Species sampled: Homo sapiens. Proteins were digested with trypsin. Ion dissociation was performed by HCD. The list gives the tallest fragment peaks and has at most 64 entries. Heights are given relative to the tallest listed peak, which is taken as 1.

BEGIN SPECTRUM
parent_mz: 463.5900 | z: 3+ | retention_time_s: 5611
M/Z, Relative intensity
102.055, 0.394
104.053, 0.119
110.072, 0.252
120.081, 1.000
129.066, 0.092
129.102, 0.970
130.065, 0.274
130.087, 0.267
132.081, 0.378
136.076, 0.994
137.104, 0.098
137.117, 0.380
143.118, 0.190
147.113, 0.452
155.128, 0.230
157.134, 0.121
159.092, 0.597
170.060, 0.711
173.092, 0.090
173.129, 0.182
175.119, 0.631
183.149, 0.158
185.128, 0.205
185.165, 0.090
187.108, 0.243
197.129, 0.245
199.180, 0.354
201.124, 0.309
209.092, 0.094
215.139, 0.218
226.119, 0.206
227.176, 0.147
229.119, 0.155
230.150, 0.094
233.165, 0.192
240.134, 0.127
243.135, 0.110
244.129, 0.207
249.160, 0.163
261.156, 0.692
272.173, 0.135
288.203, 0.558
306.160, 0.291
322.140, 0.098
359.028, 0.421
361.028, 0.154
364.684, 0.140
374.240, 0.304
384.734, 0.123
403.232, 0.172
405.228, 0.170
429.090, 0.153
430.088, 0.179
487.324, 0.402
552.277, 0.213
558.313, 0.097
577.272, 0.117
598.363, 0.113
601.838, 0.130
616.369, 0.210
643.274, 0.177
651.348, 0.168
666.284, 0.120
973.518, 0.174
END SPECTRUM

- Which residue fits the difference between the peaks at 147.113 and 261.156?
  Gap: 114.043 | Match: asparagine (N) | Residue mass: 114.043

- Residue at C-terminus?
  Lysine, K.

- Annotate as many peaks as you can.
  [(147.113, "y1 +K"), (261.156, "y2 +N"), (374.240, "y3 +I"), (487.324, "y4 +L"), (616.369, "y5 +E"), (973.518, "y8 +EDL"), (601.838, "y10^2 +TK"), (129.102, "y1-H2O"), (130.087, "y1-NH3"), (244.129, "y2-NH3"), (643.274, "b5-NH3"), (322.140, "b5-NH3^2"), (102.055, "imm(E)"), (159.092, "imm(W)")]

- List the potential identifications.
  WTKEDLELINK
ID confidence: 90%

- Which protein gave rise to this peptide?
  Mevalonate kinase (MVK, Q03426), residues 177 to 187.